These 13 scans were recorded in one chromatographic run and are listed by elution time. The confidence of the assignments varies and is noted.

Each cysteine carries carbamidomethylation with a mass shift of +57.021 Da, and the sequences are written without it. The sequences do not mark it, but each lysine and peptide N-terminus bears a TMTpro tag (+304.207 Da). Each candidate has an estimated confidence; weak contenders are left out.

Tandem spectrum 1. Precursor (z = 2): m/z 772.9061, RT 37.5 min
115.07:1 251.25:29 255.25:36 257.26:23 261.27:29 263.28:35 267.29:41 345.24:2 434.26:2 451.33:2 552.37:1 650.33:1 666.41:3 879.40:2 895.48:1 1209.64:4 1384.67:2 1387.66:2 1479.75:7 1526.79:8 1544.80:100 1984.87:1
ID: ESENDNTK
How sure: 90%
Elemental formula: C51[13C]14H107N13[15N]4O25 | Intensity explained: 34% | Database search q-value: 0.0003
Ion assignments: 434.26: b_1, 451.33: y_1, 552.37: y_2, 650.33: b_3, 666.41: y_3, 879.40: b_5, 895.48: y_5, 1544.80: precursor

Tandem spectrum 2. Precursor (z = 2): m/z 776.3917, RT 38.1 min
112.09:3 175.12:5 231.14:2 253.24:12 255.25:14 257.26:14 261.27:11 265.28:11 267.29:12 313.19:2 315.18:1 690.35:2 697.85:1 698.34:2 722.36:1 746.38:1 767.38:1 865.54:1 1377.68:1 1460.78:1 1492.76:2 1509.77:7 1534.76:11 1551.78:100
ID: QCEAEEAVRR
How sure: 60%
Ion assignments: 722.36: b_3, 767.38: precursor-H2O++, 1377.68: b_9, 1551.78: precursor

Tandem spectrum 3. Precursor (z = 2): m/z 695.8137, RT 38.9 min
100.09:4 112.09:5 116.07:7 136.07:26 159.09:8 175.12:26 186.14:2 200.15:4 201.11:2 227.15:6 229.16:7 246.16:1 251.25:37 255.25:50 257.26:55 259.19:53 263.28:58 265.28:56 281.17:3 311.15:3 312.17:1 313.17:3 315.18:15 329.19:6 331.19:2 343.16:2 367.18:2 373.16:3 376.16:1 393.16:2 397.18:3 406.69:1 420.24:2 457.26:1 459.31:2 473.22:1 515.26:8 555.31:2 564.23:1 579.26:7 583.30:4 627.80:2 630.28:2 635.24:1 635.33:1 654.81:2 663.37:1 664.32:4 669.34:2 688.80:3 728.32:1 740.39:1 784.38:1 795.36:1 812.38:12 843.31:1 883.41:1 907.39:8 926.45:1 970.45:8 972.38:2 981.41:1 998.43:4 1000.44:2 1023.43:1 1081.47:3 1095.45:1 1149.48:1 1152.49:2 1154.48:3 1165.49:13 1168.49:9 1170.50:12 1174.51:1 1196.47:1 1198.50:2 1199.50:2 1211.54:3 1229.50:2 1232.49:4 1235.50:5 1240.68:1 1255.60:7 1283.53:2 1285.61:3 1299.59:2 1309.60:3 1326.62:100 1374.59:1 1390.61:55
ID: DYNDADM[+15.9949]AR
How sure: 90%
Elemental formula: C50[13C]7H88N14[15N]2O22S | Intensity explained: 24% | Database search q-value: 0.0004
Ion assignments: 112.09: imm R-NH3, 136.07: imm Y, 175.12: y_1, 246.16: y_2, 329.19: y_3-CH4SO, 420.24: b_1, 515.26: y_5-CH4SO, 555.31: a_2, 579.26: y_5, 583.30: b_2, 630.28: y_6-CH4SO, 784.38: a_4, 812.38: b_4, 883.41: b_5, 907.39: y_8-CH4SO, 970.45: a_6, 981.41: b_6-NH3, 998.43: b_6, 1081.47: b_7-CH4SO, 1198.50: b_8-H2O, 1199.50: b_8-H2O M+1, 1390.61: precursor

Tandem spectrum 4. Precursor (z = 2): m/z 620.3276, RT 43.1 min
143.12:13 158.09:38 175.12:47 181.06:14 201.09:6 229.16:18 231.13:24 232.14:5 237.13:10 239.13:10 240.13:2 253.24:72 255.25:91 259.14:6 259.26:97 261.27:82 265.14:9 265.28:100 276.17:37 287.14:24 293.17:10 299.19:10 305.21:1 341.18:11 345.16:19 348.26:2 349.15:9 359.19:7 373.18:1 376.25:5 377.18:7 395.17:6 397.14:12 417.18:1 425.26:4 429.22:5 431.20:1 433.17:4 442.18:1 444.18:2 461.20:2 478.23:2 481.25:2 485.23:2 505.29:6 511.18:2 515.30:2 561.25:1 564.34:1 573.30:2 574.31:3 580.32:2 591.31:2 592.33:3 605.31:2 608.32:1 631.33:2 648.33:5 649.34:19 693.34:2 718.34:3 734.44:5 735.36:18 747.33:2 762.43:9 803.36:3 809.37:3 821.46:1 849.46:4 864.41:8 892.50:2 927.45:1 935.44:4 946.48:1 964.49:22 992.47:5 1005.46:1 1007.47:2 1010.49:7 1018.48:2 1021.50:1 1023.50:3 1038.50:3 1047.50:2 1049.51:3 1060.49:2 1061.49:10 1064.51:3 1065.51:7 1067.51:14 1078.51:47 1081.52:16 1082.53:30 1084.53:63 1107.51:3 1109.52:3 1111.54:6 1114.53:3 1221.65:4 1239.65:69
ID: AESGLSDTR
How sure: 99%
Elemental formula: C44[13C]7H87N13[15N]2O20 | Intensity explained: 25% | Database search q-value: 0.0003
Ion assignments: 158.09: y_1-NH3, 175.12: y_1, 259.14: y_2-NH3, 276.17: y_2, 305.21: tag ion, 348.26: a_1, 373.18: y_3-H2O, 376.25: b_1, 461.20: y_4-NH3, 478.23: y_4, 505.29: b_2, 564.34: a_3, 573.30: y_5-H2O, 574.31: b_3-H2O, 591.31: y_5, 592.33: b_3, 631.33: b_4-H2O, 648.33: y_6, 649.34: b_4, 718.34: y_7-NH3, 734.44: a_5, 735.36: y_7, 762.43: b_5, 821.46: a_6, 849.46: b_6, 864.41: y_8, 946.48: b_7-H2O, 964.49: b_7, 1239.65: precursor

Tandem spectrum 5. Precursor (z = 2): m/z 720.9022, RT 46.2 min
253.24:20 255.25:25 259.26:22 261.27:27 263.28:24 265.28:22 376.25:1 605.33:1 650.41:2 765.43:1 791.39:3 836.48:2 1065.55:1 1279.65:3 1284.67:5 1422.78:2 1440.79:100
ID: AGGDADGAAK
How sure: 90%
Elemental formula: C48[13C]14H103N13[15N]4O21 | Intensity explained: 42% | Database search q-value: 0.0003
Ion assignments: 376.25: b_1, 605.33: b_4, 650.41: y_4, 791.39: b_6, 836.48: y_6, 1065.55: y_9, 1440.79: precursor

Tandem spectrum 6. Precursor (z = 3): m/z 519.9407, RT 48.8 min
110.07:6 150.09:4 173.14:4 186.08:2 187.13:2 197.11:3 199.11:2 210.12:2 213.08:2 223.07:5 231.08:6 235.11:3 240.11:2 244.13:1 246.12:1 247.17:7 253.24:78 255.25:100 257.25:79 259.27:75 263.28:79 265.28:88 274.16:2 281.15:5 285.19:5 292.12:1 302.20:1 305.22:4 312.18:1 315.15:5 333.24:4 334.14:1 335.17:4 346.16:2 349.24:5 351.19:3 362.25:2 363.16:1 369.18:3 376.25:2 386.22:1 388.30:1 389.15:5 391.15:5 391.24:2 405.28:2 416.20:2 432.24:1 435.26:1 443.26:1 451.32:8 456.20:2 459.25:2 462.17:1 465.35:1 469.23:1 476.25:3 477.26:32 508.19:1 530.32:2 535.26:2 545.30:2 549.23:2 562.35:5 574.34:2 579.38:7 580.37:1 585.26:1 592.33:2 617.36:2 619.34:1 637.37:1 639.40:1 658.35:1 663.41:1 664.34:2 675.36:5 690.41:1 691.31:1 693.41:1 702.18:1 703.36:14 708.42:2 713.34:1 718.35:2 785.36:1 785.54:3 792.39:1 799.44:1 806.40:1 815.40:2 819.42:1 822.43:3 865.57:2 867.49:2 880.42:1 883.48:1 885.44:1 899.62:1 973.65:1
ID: GDPEM[+15.9949]EQK
How sure: 90%
Elemental formula: C53[13C]14H110N12[15N]4O23S | Intensity explained: 10% | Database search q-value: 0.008
Ion assignments: 305.22: tag ion, 451.32: y_1, 459.25: b_2-H2O, 477.26: b_2, 562.35: y_2-NH3, 579.38: y_2, 675.36: a_4, 690.41: y_3-H2O, 703.36: b_4, 708.42: y_3

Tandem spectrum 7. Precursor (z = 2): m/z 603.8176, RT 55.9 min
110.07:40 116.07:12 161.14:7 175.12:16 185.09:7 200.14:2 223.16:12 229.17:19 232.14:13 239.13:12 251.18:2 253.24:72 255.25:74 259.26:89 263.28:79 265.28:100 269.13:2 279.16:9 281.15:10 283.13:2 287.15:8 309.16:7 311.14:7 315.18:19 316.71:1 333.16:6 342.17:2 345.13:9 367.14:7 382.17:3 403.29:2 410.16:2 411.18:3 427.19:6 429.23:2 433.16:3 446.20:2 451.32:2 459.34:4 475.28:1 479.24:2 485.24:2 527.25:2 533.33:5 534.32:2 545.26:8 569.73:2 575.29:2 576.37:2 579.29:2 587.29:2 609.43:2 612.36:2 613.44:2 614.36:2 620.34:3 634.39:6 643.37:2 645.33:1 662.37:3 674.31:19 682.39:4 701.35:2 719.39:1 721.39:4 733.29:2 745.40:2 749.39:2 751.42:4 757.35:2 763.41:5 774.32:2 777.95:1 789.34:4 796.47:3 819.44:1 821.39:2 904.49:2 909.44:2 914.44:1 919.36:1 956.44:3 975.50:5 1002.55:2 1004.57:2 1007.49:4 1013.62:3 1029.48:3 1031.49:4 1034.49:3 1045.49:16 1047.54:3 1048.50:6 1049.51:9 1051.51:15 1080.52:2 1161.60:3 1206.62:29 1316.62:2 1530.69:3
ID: LDETPDGR
How sure: 90%
Elemental formula: C44[13C]7H84N12[15N]2O19 | Intensity explained: 14% | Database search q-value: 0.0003
Ion assignments: 175.12: y_1, 232.14: y_2, 427.19: y_4-NH3, 527.25: y_5-H2O, 533.33: b_2, 545.26: y_5, 634.39: a_3, 662.37: b_3, 674.31: y_6, 745.40: b_4-H2O, 763.41: b_4, 789.34: y_7, 975.50: b_6, 1206.62: precursor

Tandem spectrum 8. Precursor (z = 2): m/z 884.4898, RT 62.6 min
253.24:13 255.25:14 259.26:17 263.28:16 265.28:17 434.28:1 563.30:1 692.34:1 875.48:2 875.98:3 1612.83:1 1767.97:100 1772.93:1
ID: EEEQLQQQK
How sure: 90%
Elemental formula: C63[13C]14H128N16[15N]4O26 | Intensity explained: 57% | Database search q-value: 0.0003
Ion assignments: 563.30: b_2, 692.34: b_3, 875.48: precursor-H2O++, 875.98: precursor-NH3++, 1767.97: precursor

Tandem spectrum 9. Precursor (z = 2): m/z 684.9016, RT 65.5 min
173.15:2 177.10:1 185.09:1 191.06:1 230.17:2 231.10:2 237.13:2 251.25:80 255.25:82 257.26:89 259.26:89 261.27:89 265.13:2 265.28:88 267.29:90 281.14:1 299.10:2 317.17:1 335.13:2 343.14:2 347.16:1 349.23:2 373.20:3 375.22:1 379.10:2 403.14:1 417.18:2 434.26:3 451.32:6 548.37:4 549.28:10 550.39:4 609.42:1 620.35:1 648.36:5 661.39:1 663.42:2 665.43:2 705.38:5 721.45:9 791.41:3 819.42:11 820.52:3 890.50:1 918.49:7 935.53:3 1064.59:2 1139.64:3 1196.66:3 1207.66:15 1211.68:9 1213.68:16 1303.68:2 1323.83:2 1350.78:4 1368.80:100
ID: EDVGNVK
How sure: 90%
Elemental formula: C47[13C]14H103N11[15N]4O19 | Intensity explained: 19% | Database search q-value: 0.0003
Ion assignments: 434.26: b_1, 451.32: y_1, 549.28: b_2, 550.39: y_2, 620.35: a_3, 648.36: b_3, 705.38: b_4, 721.45: y_4, 819.42: b_5, 820.52: y_5, 918.49: b_6, 1368.80: precursor

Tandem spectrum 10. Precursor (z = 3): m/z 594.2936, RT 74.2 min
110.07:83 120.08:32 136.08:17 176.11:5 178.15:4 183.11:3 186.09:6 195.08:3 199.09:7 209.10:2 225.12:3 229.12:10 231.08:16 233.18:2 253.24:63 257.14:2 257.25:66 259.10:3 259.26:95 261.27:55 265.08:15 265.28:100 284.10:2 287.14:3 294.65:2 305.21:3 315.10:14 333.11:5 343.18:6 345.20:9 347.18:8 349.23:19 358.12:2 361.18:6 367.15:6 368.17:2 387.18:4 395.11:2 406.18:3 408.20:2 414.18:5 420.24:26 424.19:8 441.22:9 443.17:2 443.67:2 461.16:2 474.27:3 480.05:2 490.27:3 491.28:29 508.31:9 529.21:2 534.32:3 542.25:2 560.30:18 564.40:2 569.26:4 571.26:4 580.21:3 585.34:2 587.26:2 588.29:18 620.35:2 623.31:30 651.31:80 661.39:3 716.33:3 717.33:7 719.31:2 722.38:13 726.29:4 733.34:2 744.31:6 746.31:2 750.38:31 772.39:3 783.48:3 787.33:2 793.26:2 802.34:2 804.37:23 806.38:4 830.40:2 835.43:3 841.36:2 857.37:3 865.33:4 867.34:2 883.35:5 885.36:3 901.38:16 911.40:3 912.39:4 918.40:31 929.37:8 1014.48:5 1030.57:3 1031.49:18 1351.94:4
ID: DACVINSEFHER
How sure: 99%
Elemental formula: C69[13C]7H118N20[15N]2O25S | Intensity explained: 40% | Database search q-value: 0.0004
Ion assignments: 110.07: imm H, 120.08: imm F, 287.14: y_2-NH3, 294.65: y_4++, 305.21: tag ion, 414.18: internal EFH, 420.24: b_1, 424.19: y_3-NH3, 441.22: y_3, 491.28: b_2, 571.26: y_4-NH3, 588.29: y_4, 623.31: a_3, 651.31: b_3, 717.33: y_5, 722.38: a_4, 750.38: b_4, 787.33: y_6-NH3, 804.37: y_6, 901.38: y_7-NH3, 918.40: y_7, 1014.48: y_8-NH3, 1031.49: y_8

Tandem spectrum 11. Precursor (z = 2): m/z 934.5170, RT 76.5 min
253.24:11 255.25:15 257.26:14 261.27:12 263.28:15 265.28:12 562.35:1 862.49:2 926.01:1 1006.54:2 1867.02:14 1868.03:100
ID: SAVESVEPAENK
How sure: 60%
Ion assignments: 562.35: b_3, 862.49: y_5, 926.01: precursor-NH3++, 1006.54: b_7, 1868.03: precursor

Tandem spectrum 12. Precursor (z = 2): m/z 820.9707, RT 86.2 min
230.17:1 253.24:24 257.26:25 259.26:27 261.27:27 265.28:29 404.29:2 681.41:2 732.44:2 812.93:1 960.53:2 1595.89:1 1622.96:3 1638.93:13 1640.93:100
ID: VQAELDETK
How sure: 90%
Elemental formula: C59[13C]14H123N13[15N]4O24 | Intensity explained: 41% | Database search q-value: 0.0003
Ion assignments: 404.29: b_1, 681.41: y_3, 960.53: b_6, 1640.93: precursor

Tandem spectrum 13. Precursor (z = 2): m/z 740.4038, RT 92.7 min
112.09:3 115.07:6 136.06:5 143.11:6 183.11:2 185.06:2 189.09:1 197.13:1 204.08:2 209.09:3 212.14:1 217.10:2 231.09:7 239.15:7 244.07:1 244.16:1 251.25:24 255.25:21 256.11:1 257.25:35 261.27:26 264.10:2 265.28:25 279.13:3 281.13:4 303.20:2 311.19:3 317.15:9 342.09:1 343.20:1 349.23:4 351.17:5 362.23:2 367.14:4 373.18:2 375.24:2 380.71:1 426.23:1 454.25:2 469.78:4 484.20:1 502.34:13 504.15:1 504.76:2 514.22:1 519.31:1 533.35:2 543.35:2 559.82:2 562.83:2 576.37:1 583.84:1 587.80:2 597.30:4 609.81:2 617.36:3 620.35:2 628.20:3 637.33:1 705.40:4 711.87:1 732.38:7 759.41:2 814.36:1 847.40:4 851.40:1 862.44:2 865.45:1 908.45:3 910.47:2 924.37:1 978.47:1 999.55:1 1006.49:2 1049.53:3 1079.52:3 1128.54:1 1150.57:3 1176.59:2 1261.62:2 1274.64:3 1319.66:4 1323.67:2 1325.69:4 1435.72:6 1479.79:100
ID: GLGTDDDTLIR
How sure: 90%
Elemental formula: C56[13C]7H107N15[15N]2O23 | Intensity explained: 30% | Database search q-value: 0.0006
Ion assignments: 362.23: b_1, 502.34: y_4, 617.36: y_5, 732.38: y_6, 847.40: y_7, 978.47: b_7, 1079.52: b_8, 1479.79: precursor

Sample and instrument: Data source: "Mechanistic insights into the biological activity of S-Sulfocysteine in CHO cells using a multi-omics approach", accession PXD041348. Sample from Cricetulus griseus. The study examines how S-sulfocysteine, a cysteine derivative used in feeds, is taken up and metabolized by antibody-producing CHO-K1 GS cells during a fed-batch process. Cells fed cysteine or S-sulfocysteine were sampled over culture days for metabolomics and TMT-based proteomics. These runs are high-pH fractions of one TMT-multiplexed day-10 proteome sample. Cell pellets lysed in RIPA, reduced/alkylated, on-bead trypsin digestion (KingFisher), TMTpro 16plex labeling, mixed, high-pH reversed-phase fractionation; nanoLC on Aurora C18 column with timsTOF Pro in DDA-PASEF positive mode. Experimental condition: run type: fraction series; strain: CHO-K1 GS; material: cells; extract: tryptic peptides, high pH reversed-phase fraction; fraction: fraction 1. Protease for the digest: trypsin. Source instrument: timsTOF Pro.